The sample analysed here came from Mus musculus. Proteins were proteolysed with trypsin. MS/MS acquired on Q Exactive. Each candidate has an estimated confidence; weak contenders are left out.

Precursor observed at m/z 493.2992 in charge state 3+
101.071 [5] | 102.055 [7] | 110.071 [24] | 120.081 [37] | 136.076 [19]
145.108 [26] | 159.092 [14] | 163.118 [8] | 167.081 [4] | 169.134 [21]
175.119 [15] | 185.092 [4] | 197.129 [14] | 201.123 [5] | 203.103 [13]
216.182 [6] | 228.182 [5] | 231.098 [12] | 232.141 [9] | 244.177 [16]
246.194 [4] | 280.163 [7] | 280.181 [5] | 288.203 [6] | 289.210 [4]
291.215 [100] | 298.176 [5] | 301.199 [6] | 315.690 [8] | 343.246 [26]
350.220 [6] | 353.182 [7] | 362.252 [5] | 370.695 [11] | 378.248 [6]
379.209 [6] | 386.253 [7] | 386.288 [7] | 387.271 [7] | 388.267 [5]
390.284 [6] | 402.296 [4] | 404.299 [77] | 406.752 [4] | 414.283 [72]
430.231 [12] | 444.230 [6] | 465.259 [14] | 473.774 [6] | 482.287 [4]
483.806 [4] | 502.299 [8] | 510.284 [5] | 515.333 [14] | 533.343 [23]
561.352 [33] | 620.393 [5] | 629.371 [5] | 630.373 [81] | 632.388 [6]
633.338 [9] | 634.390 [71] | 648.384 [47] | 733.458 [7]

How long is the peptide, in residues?
Residues: 11.

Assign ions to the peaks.
102.055 (E immonium), 120.081 (F immonium), 145.108 (whole tag), 167.081 (internal-SP-H2O), 169.134 (internal-PV-CO), 185.092 (internal-SP), 197.129 (internal-PV), 201.123 (internal-VT), 203.103 (internal-TE-CO), 216.182 (a1+), 231.098 (internal-TE), 244.177 (b1+), 291.215 (y1+), 298.176 (internal-PVT), 343.246 (b2+), 386.288 (a3+), 387.271 (y2-NH3+), 404.299 (y2+), 406.752 (y6-H2O++), 414.283 (b3+), 515.333 (y3-H2O+), 533.343 (y3+), 561.352 (b4+), 620.393 (a5+), 630.373 (b5-H2O+), 634.390 (y4+), 648.384 (b5+), 733.458 (y5+)

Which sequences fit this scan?
(+144.10)-VVAFSPVTELK(+144.10)
Conf.: near certain, 99%

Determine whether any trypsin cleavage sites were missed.
None present.

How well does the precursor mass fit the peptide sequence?
Using the theoretical m/z of 493.3005, one obtains an error of -2.6 ppm.

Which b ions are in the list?
b1, b2, b3, b4 and b5.

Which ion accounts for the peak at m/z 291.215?
The peak at m/z 291.215 comes from y1+, that is, the last residue (K), charge 1+.